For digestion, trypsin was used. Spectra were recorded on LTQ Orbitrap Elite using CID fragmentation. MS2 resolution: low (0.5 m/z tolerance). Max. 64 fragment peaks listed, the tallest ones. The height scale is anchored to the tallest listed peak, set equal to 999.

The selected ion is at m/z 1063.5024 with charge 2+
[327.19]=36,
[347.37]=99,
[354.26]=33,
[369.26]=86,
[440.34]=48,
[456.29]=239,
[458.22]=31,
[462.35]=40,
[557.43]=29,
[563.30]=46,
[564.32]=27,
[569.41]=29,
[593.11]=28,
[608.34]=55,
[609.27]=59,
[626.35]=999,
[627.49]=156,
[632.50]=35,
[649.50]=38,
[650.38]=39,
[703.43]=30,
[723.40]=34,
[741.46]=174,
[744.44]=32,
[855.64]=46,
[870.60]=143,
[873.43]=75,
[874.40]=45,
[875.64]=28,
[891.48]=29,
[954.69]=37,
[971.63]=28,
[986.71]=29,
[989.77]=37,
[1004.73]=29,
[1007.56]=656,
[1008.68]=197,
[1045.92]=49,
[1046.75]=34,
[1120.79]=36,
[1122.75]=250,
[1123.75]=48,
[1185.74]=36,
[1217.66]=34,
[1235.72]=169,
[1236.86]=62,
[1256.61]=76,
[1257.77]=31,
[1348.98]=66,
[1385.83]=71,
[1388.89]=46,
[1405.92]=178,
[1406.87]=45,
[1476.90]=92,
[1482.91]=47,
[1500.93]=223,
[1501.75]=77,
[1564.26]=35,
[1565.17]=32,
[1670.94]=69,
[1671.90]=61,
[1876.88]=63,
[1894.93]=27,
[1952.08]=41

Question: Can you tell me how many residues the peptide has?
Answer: Residues: 20.

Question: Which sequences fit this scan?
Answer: FASEQSAGLLDHEDGISHGR (near certain, 99%)

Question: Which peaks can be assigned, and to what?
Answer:
626.35  y6
1007.56  y9
1122.75  y10
456.29  y4
1500.93  b14
1008.68  y9 isotope
1405.92  y13
741.46  y7
1235.72  y11
627.49  y6 isotope
870.60  y8
1476.90  y14
369.26  y3
1501.75  b14 isotope
1256.61  b12
873.43  b9-H2O
1385.83  b13
1670.94  b16
1348.98  y12
1876.88  b18-H2O
1236.86  y11 isotope
1671.90  b16 isotope
608.34  y6-H2O
1123.75  y10 isotope
1482.91  b14-H2O
563.30  b5
1388.89  y13-NH3
1406.87  y13 isotope
874.40  b9-H2O isotope
1952.08  b19
650.38  b6
954.69  y18++
632.50  b6-H2O
1217.66  y11-H2O
723.40  y7-H2O
1257.77  b12 isotope
703.43  b7-H2O
1004.73  b10
891.48  b9
569.41  y5
986.71  b10-H2O
1894.93  b18

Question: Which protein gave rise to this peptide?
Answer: Testis specific basic protein (Tsbp1, Q3V0M8), residues 43 to 62.

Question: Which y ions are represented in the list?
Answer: y3, y4, y5, y6, y7, y8, y9, y10, y11, y12, y13, y14 and y18.